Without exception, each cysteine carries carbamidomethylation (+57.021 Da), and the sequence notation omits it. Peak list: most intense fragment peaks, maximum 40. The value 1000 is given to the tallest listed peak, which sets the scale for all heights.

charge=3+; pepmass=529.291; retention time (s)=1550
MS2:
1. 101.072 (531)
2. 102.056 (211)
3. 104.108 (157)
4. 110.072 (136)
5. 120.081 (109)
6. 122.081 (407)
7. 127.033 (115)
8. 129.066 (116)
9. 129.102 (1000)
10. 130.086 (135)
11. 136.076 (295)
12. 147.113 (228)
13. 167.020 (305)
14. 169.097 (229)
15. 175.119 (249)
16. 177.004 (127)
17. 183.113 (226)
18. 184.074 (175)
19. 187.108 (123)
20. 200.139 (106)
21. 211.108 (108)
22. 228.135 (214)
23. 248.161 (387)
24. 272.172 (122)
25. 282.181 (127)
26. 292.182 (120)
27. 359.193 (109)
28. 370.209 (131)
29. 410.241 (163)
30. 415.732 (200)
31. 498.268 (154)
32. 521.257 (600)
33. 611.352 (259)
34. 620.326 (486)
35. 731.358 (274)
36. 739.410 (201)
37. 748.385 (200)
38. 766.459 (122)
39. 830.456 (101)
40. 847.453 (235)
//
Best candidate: NSKPAIQVQVGSETK
Assignment confidence: firm, 99%
Could also be: none
Modified residues: none
Explained intensity: 60%
Cleavages seen: 8 of 14
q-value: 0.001
Protein: Uncharacterized protein (BOX15_Mlig032526g1, A0A267FBX4)
Location: 139-153
Organism: Macrostomum lignano
Precursor neutral mass: 1584.851 Da
Residues whose order the peaks leave open: N1-A5, G11-E13
Identified fragments: 147.113 y1+; 248.161 y2+; 521.257 y5+; 620.326 y6+; 748.385 y7+; 847.453 y8+; 498.268 b5+; 611.352 b6+; 739.410 b7+; 370.209 b7++; 129.102 y1-H2O+; 130.086 y1-NH3+; 359.193 y3-H2O+; 731.358 y7-NH3+; 184.074 b2-H2O+; 282.181 int(PAI); 410.241 int(PAIQ); 101.072 Imm-Q; 102.056 Imm-E

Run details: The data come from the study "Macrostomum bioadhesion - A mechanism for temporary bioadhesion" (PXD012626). Organism: Macrostomum lignano. The sample: strain: DV1. Digested with trypsin. Instrument: Q Exactive, HCD.